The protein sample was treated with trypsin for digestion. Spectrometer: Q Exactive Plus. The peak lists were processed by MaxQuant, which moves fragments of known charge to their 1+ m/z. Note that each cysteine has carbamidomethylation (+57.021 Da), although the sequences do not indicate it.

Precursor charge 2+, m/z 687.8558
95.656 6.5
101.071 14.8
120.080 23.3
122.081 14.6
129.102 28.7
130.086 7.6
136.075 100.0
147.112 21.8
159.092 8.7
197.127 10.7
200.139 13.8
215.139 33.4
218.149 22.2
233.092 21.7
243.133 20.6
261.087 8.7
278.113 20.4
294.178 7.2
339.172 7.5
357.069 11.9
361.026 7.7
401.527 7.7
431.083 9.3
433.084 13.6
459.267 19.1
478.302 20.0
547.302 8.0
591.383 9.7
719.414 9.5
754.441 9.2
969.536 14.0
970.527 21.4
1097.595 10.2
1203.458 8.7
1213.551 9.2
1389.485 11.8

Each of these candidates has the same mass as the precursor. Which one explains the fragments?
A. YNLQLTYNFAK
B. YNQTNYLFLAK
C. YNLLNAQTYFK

Best fit: B
For the b and y ions, the match counts are 4 for A, 8 for B and 4 for C.

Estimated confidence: confident, 99%
Peak assignments:
101.07 → immonium Q
120.08 → immonium F
129.10 → y1-H2O
130.09 → y1-NH3
136.08 → immonium Y
147.11 → y1
200.14 → y2-H2O
218.15 → y2
261.09 → b2-NH3
278.11 → b2
478.30 → y4
591.38 → y5
754.44 → y6
969.54 → y8
1097.60 → y9